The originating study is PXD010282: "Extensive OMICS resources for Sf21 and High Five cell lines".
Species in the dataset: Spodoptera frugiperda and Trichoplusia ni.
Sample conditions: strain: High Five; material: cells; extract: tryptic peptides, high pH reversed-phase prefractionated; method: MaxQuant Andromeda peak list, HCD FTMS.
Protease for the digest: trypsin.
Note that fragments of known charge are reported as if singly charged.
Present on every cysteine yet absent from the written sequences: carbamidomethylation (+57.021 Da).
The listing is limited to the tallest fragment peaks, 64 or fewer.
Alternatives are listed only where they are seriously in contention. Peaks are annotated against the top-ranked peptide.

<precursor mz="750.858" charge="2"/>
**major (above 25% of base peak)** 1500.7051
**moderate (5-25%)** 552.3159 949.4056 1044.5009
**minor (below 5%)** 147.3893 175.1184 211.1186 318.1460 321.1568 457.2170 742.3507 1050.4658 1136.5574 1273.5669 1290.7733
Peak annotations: 175.1184 -> y1, 211.1186 -> b2-NH3, 321.1568 -> y2-NH3, 457.2170 -> b4, 552.3159 -> y4, 742.3507 -> precursor-NH3++, 949.4056 -> b8, 1044.5009 -> y8, 1050.4658 -> b9, 1273.5669 -> y10, 1500.7051 -> precursor
Peptide: ARNDFTEDTIYR - fairly confident, 90%
Mods: none
Monoisotopic mass: 1499.7005 Da
Bond coverage: 5 of 11